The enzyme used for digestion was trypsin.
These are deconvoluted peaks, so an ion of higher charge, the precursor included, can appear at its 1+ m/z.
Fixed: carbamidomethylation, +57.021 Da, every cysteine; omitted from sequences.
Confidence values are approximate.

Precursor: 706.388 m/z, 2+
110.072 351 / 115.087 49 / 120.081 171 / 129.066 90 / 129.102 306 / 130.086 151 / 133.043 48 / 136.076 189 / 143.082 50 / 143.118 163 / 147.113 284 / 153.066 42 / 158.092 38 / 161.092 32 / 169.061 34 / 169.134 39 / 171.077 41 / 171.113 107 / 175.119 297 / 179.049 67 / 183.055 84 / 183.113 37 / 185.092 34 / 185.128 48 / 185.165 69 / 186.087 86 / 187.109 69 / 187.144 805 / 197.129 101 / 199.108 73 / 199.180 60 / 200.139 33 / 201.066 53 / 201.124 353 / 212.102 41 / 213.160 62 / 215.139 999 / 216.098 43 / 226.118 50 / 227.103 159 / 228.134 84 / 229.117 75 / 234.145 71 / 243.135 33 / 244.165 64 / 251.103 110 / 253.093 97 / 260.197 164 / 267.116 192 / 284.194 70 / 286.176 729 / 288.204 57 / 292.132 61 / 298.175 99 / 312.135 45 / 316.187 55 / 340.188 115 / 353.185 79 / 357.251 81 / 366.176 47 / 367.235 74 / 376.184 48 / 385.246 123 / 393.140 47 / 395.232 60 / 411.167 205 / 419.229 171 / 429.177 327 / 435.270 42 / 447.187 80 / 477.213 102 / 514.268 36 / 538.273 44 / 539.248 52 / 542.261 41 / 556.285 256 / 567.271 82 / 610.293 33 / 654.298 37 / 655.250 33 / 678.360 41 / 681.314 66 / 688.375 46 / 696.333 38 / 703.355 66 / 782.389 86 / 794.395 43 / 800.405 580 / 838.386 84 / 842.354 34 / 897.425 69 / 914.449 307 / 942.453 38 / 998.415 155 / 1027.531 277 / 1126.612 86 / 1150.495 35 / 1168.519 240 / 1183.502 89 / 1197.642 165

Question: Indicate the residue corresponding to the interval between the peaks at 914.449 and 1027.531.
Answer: The spacing comes out at 113.082. That corresponds to leucine or isoleucine (L/I), residue mass 113.084.

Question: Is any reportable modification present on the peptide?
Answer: No.

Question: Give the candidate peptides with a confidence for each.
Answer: TLAVLNPFHGQSK [0.99]

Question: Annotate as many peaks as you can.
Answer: imm. H (110.072) | imm. F (120.081) | y1-H2O (129.102) | y1-NH3 (130.086) | int(AV-CO) (143.118) | y1 (147.113) | int(GQ-CO) (158.092) | int(AV) (171.113) | int(LA) (185.128) | int(VL-CO) (185.165) | int(GQ) (186.087) | a2 (187.144) | b2-H2O (197.129) | int(LN-CO) (200.139) | int(NP) (212.102) | int(VL) (213.160) | b2 (215.139) | int(QS) (216.098) | int(LN) (228.134) | y2 (234.145) | b3 (286.176) | a4 (357.251) | b4-H2O (367.235) | b4 (385.246) | y4 (419.229) | y9 2+ (514.268) | y5-H2O (538.273) | y5 (556.285) | int(PFHGQ) (567.271) | int(PFHGQS) (654.298) | y6 (703.355) | y7-H2O (782.389) | y7 (800.405) | y8-NH3 (897.425) | y8 (914.449) | y9 (1027.531) | y10 (1126.612) | y11 (1197.642)